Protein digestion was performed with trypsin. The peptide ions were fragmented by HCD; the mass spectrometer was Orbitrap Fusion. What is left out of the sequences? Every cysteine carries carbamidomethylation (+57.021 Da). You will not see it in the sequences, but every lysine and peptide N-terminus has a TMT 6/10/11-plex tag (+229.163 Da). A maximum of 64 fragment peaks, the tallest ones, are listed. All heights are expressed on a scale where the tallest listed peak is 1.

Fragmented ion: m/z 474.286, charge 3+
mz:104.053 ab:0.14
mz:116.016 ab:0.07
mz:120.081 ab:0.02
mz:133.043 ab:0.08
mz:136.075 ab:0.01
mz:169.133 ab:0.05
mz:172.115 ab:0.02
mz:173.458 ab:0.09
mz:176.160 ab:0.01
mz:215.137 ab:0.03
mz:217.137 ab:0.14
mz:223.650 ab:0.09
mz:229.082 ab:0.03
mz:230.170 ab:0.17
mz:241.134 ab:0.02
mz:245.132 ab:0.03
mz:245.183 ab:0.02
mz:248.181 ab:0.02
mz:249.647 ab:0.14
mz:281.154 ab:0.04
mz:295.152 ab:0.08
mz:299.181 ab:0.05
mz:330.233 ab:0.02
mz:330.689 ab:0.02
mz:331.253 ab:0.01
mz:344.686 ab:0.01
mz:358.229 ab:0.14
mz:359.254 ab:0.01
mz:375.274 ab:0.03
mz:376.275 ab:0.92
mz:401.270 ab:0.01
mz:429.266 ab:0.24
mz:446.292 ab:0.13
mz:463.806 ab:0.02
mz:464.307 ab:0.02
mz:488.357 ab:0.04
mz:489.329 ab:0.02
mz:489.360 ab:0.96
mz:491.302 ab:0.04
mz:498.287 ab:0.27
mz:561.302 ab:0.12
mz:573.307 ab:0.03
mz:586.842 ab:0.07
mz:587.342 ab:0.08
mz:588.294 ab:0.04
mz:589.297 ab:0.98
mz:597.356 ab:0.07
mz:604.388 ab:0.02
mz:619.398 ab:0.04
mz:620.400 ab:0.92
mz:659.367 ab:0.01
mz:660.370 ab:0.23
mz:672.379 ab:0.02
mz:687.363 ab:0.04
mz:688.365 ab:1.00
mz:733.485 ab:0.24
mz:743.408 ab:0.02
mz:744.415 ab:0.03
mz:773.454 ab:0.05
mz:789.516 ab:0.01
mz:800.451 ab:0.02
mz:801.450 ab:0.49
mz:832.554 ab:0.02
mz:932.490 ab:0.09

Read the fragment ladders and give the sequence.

Neutral mass 1419.836 Da (precursor m/z 474.286, 3+).

The y-ion series, read from the C-terminus, with a start of 19.018 (water plus a proton):
y1 376.275: +357.257 = K(+229.16)
y2 489.360: +113.085 = L/I
y3 620.400: +131.040 = M
y4 733.485: +113.085 = L/I
y5 832.554: +99.069 = V
Last y ion to MH+: 588.29 = a gap, not read here

From a start of one proton (1.007), the b ions read from the N-terminal end:
b1 358.229: +357.222 = Q with the terminal +229.16
b2 429.266: +71.037 = A
b3 589.297: +160.031 = C(+57.02)
b4 688.365: +99.068 = V
b5 801.450: +113.085 = L/I
b6 932.490: +131.040 = M
Last b -> MH+ - H2O (whole peptide): 470.34 = tentatively K(+229.16) + L/I, order unknown

Result: QACVLMIK, 1419.835 Da (calculated). The ladders do not distinguish L from I.

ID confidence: very high
Fragment ions: 104.053 (M immonium), 133.043 (C(cam) immonium), 217.137 (internal LM-CO), 230.170 (intact tag), 245.132 (internal LM), 245.183 (y2²⁺), 330.233 (a1), 358.229 (b1), 376.275 (y1), 401.270 (a2), 429.266 (b2), 489.360 (y2), 561.302 (a3), 589.297 (b3), 620.400 (y3), 660.370 (a4), 688.365 (b4), 733.485 (y4), 773.454 (a5), 801.450 (b5), 832.554 (y5), 932.490 (b6)